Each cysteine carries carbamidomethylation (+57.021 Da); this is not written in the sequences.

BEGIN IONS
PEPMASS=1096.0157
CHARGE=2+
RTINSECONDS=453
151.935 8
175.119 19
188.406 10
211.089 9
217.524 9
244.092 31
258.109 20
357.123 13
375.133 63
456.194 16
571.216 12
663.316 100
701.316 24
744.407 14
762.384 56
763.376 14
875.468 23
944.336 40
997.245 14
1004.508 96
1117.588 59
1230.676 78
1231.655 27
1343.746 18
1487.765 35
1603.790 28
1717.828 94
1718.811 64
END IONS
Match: QDMVDDQELLELVEMEVR
Certainty: confident, 99%
Chemical formula: C91H151N23O35S2
Calculated monoisotopic mass: 2190.0184 Da
Precursor mass error: -0.7 ppm
Intensity explained: 76%
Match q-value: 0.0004
Assignments: 175.119 -> y1, 244.092 -> b2, 258.109 -> int. QE, 357.123 -> b3-H2O, 375.133 -> b3, 456.194 -> b4-H2O, 571.216 -> b5-H2O, 663.316 -> y5, 762.384 -> y6, 875.468 -> y7, 944.336 -> b8-NH3, 1004.508 -> y8, 1117.588 -> y9, 1230.676 -> y10, 1487.765 -> y12, 1717.828 -> y14

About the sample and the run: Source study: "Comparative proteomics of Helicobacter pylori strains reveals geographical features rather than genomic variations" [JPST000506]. Experimental condition: organism: Helicobacter pylori. Proteolysis was carried out with trypsin.